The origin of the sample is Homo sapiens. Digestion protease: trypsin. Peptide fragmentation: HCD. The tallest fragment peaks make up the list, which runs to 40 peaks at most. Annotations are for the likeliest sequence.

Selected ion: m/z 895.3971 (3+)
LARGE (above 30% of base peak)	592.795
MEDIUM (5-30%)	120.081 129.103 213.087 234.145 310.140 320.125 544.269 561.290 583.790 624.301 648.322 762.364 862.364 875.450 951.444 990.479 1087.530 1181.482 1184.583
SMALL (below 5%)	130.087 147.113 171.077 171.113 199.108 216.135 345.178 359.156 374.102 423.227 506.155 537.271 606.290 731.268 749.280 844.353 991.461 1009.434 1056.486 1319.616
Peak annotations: 147.113 y1 +K, 234.145 y2 +S, 561.290 y5 +PTE, 648.322 y6 +S, 762.364 y7 +N, 875.450 y8 +L, 990.479 y9 +D, 1087.530 y10 +P, 544.269 y10 2+, 1184.583 y11 +P, 592.795 y11 2+, 359.156 b4, 749.280 b7 +QM(ox)D, 862.364 b8 +L, 1009.434 b9 +F, 1181.482 b11 +GD, 129.103 y1-H2O, 130.087 y1-NH3, 345.178 y3-H2O, 583.790 y11-H2O 2+, 731.268 b7-H2O, 844.353 b8-H2O, 216.135 a3, 171.113 TP-CO internal, 199.108 TP internal, 213.087 PD internal, 310.140 PPD internal, 320.125 FGD internal, 423.227 PPDL internal, 506.155 DQM(ox)D internal, 537.271 PPDLN internal, 624.301 PPDLNS internal, 120.081 F immonium
Likeliest peptide: SGVDQM(ox)DLFGDMSTPPDLNSPTESK
Posterior probability: 0.99
Mods: oxidation on M6; Explained intensity: 92%; Source protein: Disabled homolog 2 (DAB2, P98082); Organism: Homo sapiens; Order not shown by the fragments: S1-D4, Q5-D7, G10-D11, M12-T14, P21-E23